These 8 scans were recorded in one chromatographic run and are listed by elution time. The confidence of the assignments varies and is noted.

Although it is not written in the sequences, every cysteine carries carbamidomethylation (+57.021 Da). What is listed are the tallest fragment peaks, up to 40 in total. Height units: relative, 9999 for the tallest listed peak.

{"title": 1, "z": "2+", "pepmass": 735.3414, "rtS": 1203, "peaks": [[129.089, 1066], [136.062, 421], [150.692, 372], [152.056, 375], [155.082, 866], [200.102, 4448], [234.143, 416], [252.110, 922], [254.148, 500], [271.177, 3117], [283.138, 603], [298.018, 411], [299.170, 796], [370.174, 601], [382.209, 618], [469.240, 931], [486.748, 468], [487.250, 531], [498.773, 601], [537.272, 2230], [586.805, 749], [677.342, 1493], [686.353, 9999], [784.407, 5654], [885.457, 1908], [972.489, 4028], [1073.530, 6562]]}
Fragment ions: y2 = 234.143, b3 = 200.102, b4 = 299.170, b6 = 487.250, y7-H3PO4 = 784.407, y8-H3PO4 = 885.457, y9-H3PO4 = 972.489, y9-H3PO4^2 = 486.748, y10-H3PO4 = 1073.530, y10-H3PO4^2 = 537.272, y11-H3PO4^2 = 586.805, b5-H2O = 382.209, b6-H2O = 469.240, a4 = 271.177, prec-H3PO4^2 = 686.353
Suggested sequence: AGAVTSTPNRNS[Phospho]SK
Assignment confidence: leaning, 65%
Runners-up: AGAVTSTPNRNSS[Phospho]K (doubtful, 25%)
Localization is not certain.
From protein: Protein phosphatase 1H (PPM1H, Q9ULR3); Position in protein: 107-120

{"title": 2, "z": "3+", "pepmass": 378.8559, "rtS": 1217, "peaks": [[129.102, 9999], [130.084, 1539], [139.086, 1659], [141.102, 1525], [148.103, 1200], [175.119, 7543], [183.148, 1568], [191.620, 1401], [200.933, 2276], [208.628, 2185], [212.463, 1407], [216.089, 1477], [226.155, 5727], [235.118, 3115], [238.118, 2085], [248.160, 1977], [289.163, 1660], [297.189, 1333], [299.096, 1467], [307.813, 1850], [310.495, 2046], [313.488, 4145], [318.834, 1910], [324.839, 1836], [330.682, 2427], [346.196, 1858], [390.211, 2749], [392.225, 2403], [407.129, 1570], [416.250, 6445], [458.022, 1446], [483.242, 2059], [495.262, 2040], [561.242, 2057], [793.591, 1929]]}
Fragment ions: y2 = 248.160, y4 = 416.250, y4^2 = 208.628, b2 = 226.155, b5 = 561.242, y1-H2O = 129.102, y1-NH3 = 130.084, b4-H3PO4 = 392.225, prec-H3PO4^3 = 346.196, int. S[Phospho]PAA = 407.129
Suggested sequence: KPS[Phospho]PAASPATK
Assignment confidence: leaning, 65%
Runners-up: KPSPAAS[Phospho]PATK (doubtful, 35%)
Localization is not certain.
From protein: MICAL-like protein 1 (MICALL1, Q8N3F8); Position in protein: 638-648

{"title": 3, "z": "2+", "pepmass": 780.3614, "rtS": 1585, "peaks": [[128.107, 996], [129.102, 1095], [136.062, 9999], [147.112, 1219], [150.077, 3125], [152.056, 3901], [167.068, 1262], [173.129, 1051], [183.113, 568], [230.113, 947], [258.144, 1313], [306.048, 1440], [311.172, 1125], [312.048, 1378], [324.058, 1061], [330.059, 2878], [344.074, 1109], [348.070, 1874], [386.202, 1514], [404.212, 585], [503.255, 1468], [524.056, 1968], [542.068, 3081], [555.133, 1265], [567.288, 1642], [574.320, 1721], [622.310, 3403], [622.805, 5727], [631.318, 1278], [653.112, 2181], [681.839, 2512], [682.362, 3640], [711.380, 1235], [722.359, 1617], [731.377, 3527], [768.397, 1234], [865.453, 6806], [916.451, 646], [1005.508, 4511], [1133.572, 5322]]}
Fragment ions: y1 = 147.112, y3 = 404.212, y5 = 574.320, y6 = 711.380, y7 = 768.397, y8 = 865.453, b4 = 386.202, y1-H2O = 129.102, y2-H2O = 258.144, y10-H3PO4 = 1005.508, y10-H3PO4^2 = 503.255, y12-H3PO4 = 1133.572, y12-H3PO4^2 = 567.288, y13-H3PO4^2 = 631.318, y14-H3PO4^2 = 681.839, b2-H2O = 183.113, b3-H2O = 311.172, a2 = 173.129, prec-H3PO4^2 = 731.377, int. TQ = 230.113
Suggested sequence: VTQGAAS[Phospho]PGHGIQEK
Assignment confidence: confident, 99%
Molecular formula: C62H103N20O25P; Matched intensity: 44%; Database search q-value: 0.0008; From protein: Sp110 nuclear body protein (SP110, Q9HB58); Position in protein: 374-388

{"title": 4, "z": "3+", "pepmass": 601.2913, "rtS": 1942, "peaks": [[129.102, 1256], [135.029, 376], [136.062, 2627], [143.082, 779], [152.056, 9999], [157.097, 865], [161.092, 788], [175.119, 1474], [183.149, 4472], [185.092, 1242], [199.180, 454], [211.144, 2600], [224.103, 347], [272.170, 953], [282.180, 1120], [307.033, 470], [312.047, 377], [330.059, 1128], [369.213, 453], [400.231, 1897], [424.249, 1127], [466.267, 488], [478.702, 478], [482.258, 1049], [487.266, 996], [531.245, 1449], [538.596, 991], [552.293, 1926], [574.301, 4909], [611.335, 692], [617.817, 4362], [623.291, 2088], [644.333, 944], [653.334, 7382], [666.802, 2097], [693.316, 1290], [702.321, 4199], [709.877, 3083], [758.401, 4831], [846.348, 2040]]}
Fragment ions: y1 = 175.119, y3 = 400.231, y4 = 487.266, y9^2 = 531.245, y11^2 = 623.291, y12^2 = 666.802, y13^2 = 702.321, y15^3 = 538.596, y9-H3PO4^2 = 482.258, y11-H3PO4^2 = 574.301, y12-H3PO4^2 = 617.817, y13-H3PO4^2 = 653.334, y14-H3PO4^2 = 709.877, y15-H3PO4^2 = 758.401, b14-NH3^2 = 693.316, a2 = 161.092, int. SP-CO = 157.097, int. PL-CO = 183.149, int. SP = 185.092, int. PL = 211.144, int. PLA = 282.180, int. PLAS = 369.213, int. PLASP = 466.267
Suggested sequence: STPLASPSPS[Phospho]PGRSPQR
Assignment confidence: leaning, 75%
Runners-up: STPLASPSPSPGRS[Phospho]PQR (doubtful, 20%)
Localization is not certain.
From protein: Protein ELYS (AHCTF1, Q8WYP5); Position in protein: 1209-1225

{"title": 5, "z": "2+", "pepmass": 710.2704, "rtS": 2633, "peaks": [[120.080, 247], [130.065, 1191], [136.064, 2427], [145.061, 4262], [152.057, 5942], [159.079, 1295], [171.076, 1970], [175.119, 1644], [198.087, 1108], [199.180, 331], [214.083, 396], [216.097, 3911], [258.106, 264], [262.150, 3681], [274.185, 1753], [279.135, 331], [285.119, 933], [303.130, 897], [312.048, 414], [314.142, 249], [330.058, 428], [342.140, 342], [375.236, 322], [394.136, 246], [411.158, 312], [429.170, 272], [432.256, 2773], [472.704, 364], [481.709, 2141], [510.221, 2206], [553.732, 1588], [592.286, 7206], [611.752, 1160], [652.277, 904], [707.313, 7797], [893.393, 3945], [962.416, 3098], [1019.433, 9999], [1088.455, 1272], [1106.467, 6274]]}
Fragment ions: y1 = 175.119, y2 = 262.150, y3 = 375.236, y4 = 432.256, y5 = 592.286, y6 = 707.313, y7 = 893.393, b2 = 145.061, b3 = 216.097, b4 = 303.130, y8-H3PO4 = 962.416, y8-H3PO4^2 = 481.709, y9-H3PO4 = 1019.433, y9-H3PO4^2 = 510.221, y10-H3PO4 = 1106.467, y10-H3PO4^2 = 553.732, b3-H2O = 198.087, b4-H2O = 285.119, b5-H2O = 342.140, b6-H3PO4 = 429.170
Suggested sequence: SGASGS[Phospho]WDCGLSR
Assignment confidence: confident, 99%
Molecular formula: C53H83N18O24PS; Matched intensity: 75%; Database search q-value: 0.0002; From protein: Docking protein 1 (DOK1, Q99704); Position in protein: 455-467

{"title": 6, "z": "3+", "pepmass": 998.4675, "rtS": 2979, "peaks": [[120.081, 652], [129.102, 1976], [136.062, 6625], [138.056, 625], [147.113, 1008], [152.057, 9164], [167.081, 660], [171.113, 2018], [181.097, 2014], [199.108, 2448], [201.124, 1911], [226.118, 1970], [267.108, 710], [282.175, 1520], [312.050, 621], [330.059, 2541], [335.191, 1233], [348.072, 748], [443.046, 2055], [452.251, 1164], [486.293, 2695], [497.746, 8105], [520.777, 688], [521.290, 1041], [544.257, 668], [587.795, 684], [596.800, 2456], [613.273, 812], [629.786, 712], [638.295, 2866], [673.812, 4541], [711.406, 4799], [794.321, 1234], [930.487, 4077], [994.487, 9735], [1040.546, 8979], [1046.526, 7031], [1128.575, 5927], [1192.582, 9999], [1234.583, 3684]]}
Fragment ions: y1 = 147.113, y3 = 335.191, y5 = 521.290, y9 = 994.487, y9^2 = 497.746, y11 = 1192.582, y11^2 = 596.800, b2 = 201.124, y1-H2O = 129.102, y9-CH4SO = 930.487, y11-H2O^2 = 587.795, b12-H3PO4 = 1234.583
Suggested sequence: LSVGS[Phospho]VTSRPST[Phospho]PTLGTPTPQTM[Oxidation]SVSTK
Assignment confidence: doubtful, 20%
Runners-up: LSVGS[Phospho]VTSRPS[Phospho]TPTLGTPTPQTM[Oxidation]SVSTK (doubtful, 10%); LSVGSVT[Phospho]SRPST[Phospho]PTLGTPTPQTM[Oxidation]SVSTK (doubtful, 10%); LSVGSVTS[Phospho]RPST[Phospho]PTLGTPTPQTM[Oxidation]SVSTK (doubtful, 5%)
Localization is not certain.

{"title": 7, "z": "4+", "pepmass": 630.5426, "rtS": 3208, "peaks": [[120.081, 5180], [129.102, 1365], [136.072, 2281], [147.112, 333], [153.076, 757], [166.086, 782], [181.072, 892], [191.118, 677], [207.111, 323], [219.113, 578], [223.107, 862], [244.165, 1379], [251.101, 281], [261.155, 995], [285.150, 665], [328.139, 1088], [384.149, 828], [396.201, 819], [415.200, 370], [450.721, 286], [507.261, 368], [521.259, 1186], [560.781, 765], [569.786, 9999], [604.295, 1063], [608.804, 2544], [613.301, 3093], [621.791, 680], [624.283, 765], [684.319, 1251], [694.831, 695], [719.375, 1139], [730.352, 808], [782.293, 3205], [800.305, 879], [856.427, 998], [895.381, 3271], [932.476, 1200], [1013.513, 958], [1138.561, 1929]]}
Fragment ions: y1 = 147.112, y2 = 244.165, y7 = 719.375, y8 = 856.427, y11^2 = 521.259, y12 = 1138.561, y12^2 = 569.786, y13^2 = 613.301, y14^2 = 694.831, y15^2 = 730.352, b7 = 800.305, y1-H2O = 129.102, y12-H2O^2 = 560.781, y13-H2O^2 = 604.295, b7-H2O = 782.293, b8-H2O = 895.381, int. FA-CO = 191.118, int. FA = 219.113, int. YS-CO = 223.107, int. YS = 251.101, Imm-F = 120.081
Suggested sequence: RQS[Phospho]FGGSLFAYSPGGAHGMLSSPK
Assignment confidence: fairly confident, 85%
Runners-up: RQSFGGS[Phospho]LFAYSPGGAHGMLSSPK (doubtful, 5%)
Localization is not certain.
Molecular formula: C108H164N31O35PS; Matched intensity: 69%; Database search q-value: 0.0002; From protein: AT-rich interactive domain-containing protein 3A (ARID3A, Q99856); Position in protein: 351-374

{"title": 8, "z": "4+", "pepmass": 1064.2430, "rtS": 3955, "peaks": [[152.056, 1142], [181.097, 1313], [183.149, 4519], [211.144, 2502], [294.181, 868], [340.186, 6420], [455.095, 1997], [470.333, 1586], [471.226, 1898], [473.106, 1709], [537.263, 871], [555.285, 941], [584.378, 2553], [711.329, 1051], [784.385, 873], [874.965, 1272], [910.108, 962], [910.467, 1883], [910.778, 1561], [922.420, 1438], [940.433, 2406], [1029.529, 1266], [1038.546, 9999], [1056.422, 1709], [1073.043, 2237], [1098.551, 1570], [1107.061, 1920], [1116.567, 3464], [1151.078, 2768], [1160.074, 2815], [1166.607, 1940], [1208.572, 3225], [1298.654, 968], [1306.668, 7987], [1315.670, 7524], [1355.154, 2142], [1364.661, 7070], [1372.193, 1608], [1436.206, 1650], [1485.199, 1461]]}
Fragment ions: y4 = 470.333, y5 = 584.378, y11 = 1166.607, y16^2 = 874.965, y19^2 = 1038.546, y25^2 = 1364.661, y25^3 = 910.108, b10 = 1056.422, y19-H2O^2 = 1029.529, y20-H3PO4^2 = 1073.043, y21-H3PO4^2 = 1116.567, y22-H3PO4^2 = 1160.074, y25-H3PO4^2 = 1315.670, int. PI-CO = 183.149, int. PI = 211.144, int. PIE = 340.186, int. PIEM = 471.226
Suggested sequence: SSS[Phospho]PTSSLTQPIEMPTLSSS[Phospho]PTEERPTVGPGQQDNPLLK
Assignment confidence: doubtful, 35%
Runners-up: SSSPTS[Phospho]SLTQPIEMPTLSSS[Phospho]PTEERPTVGPGQQDNPLLK (doubtful, 10%); SSSPTSS[Phospho]LTQPIEMPTLSSS[Phospho]PTEERPTVGPGQQDNPLLK (doubtful, 10%); SS[Phospho]SPTSSLTQPIEMPTLSSS[Phospho]PTEERPTVGPGQQDNPLLK (doubtful, 10%)
Localization is not certain.

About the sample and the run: Sample: Homo sapiens. Sample conditions: material: cancer cell line. Peptides were produced with trypsin as the protease. Instrument used: Q Exactive Plus.